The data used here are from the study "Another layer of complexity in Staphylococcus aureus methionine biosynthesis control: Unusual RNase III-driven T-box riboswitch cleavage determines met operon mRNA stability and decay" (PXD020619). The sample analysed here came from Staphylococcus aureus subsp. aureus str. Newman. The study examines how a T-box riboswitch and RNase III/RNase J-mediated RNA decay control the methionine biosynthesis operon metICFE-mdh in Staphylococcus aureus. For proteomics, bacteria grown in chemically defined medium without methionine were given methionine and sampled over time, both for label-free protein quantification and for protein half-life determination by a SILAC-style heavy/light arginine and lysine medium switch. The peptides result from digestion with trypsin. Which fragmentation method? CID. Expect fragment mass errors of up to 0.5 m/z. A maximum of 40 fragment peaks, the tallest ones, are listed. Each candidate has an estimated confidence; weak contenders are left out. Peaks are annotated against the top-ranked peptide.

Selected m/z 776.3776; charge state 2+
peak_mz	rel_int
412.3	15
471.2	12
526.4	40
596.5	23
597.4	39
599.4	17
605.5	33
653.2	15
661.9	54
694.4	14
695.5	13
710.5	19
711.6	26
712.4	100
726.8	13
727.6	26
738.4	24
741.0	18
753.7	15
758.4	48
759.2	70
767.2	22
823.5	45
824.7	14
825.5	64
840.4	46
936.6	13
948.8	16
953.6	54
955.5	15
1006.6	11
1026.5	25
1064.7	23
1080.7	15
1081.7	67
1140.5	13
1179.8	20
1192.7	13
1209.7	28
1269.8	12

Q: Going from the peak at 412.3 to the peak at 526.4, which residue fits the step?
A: The interval measures 114.1 and matches asparagine (N), residue mass 114.0.

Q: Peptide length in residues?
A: Peptide length = 13 residues.

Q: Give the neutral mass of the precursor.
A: 1550.741 Da, i.e. (m/z − 1.00728) × 2.

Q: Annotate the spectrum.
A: 412.3 y3 +EQK[Label:13C(6)15N(2)]; 526.4 y4 +N; 597.4 y5 +A; 712.4 y6 +D; 825.5 y7 +L; 953.6 y8 +Q; 1081.7 y9 +Q; 1209.7 y10 +Q; 605.5 y10++; 661.9 y11++ +L; 599.4 b5; 727.6 b6 +Q; 840.4 b7 +L; 955.5 b8 +D; 1026.5 b9 +A; 694.4 y6-H2O; 936.6 y8-NH3; 1064.7 y9-NH3; 1192.7 y10-NH3; 596.5 y10-H2O++; 823.5 b7-NH3; 824.7 b7-NH3 isotope

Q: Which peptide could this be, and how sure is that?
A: DNLQQQLDANEQK[Label:13C(6)15N(2)] (confident)